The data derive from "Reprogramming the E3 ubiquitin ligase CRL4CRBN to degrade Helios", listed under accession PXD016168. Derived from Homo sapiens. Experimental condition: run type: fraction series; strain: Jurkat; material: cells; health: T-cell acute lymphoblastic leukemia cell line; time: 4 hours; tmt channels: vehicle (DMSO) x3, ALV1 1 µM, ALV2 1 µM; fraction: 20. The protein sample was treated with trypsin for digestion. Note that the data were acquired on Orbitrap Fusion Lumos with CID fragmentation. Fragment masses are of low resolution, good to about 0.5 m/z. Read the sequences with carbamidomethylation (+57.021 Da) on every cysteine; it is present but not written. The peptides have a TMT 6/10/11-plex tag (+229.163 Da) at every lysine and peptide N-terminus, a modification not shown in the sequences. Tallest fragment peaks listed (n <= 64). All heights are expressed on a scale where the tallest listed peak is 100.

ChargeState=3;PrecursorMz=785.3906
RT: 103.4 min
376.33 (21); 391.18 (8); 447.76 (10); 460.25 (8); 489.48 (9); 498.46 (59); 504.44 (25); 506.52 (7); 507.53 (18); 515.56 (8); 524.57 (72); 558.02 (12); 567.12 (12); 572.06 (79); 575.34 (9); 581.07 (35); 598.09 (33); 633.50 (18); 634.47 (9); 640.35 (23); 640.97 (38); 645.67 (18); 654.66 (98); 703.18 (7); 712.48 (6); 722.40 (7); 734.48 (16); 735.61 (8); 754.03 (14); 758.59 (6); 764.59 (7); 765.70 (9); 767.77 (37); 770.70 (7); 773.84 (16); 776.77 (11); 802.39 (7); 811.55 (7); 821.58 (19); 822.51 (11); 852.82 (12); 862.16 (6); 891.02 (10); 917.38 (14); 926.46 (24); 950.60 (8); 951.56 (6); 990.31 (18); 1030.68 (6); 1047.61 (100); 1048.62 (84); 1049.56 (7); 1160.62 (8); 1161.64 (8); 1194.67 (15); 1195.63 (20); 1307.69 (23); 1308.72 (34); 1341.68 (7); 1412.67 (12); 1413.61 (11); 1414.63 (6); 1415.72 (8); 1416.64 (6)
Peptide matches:
- DDN[Deamidated]HSLTFFPESTEQK (highly likely)
Mods: deamidation on N3
Calculated mass: 2353.1480 Da
Matched intensity: 63%
From protein: Centrosomal protein of 97 kDa (CEP97, Q8IW35)
Location: 496-511
Species: Homo sapiens
Precursor neutral mass: 2353.150 Da
Fragment annotation: 376.33 (y1), 460.25 (b2), 504.44 (y2), 507.53 (b7^2), 524.57 (y7^2), 572.06 (b8-H2O^2), 575.34 (b3), 581.07 (b8^2), 598.09 (y8^2), 633.50 (y3), 634.47 (y3 iso1), 654.66 (b9^2), 703.18 (b10^2), 712.48 (b4), 734.48 (y4), 735.61 (y4 iso1), 758.59 (b11-H2O^2), 767.77 (b11^2), 821.58 (y5), 822.51 (y5 iso1), 950.60 (y6), 990.31 (b15^2), 1030.68 (y7-NH3), 1047.61 (y7), 1048.62 (y7 iso1), 1160.62 (b8), 1194.67 (y8), 1307.69 (b9), 1341.68 (y9)